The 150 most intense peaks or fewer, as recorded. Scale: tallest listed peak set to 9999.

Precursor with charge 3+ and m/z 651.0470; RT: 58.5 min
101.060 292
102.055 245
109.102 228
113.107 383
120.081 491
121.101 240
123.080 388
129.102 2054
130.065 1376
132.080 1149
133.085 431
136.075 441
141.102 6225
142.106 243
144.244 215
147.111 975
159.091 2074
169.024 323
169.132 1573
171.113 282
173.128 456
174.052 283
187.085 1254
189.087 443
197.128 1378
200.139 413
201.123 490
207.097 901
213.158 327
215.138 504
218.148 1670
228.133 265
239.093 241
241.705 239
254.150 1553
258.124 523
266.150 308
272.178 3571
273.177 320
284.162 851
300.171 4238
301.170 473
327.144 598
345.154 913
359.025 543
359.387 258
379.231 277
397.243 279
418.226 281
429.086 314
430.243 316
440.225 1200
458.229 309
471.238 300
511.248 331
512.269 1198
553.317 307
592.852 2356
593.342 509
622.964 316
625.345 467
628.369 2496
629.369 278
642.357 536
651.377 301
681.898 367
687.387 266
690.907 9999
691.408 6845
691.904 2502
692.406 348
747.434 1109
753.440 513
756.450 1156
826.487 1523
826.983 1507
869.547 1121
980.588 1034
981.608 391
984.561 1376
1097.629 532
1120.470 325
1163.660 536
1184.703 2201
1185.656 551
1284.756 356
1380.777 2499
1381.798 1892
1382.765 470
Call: IWASIPVSIDLKPIAEAK (confidence 99%)
Mods: none; Theoretical neutral mass: 1950.1190 Da; Explained intensity: 63%; Bond coverage: 10 of 17; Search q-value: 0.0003; Taxon: Bacillus subtilis; Order taken from the database: I1-W2, A3-I5, P6-V7, S8-I9, P13-I14, A15-E16
Marked peaks: 147.11 y(1) | 218.15 y(2) | 418.23 y(4) | 628.37 y(6) | 756.45 y(7) | 869.55 y(8) | 984.56 y(9) | 1184.70 y(11) | 592.85 y(11)²⁺ | 690.91 y(13)²⁺ | 826.49 y(16)²⁺ | 300.17 b(2) | 129.10 y(1)-H2O | 200.14 y(2)-H2O | 201.12 y(2)-NH3 | 681.90 y(13)-H2O²⁺ | 440.23 b(4)-H2O | 553.32 b(5)-H2O | 272.18 a(2) | 169.13 PV-CO internal | 197.13 PV internal | 258.12 WA internal | 266.15 PVS-H2O internal | 284.16 PVS internal | 327.14 WAS-H2O internal | 345.15 WAS internal | 397.24 SIPV internal | 512.27 PVSID internal | 102.06 Imm-E | 159.09 Imm-W | 629.37 y(6) M+1 | 691.41 y(13)²⁺ M+1 | 691.90 y(13)²⁺ M+2 | 692.41 y(13)²⁺ M+3 | 826.98 y(16)²⁺ M+1

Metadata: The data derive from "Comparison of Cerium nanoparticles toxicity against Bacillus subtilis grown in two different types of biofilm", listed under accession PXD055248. Source species: Bacillus subtilis. Sample conditions: strain: NCIB3610. The protein sample was treated with trypsin for digestion. Mass spectrometer: Q Exactive.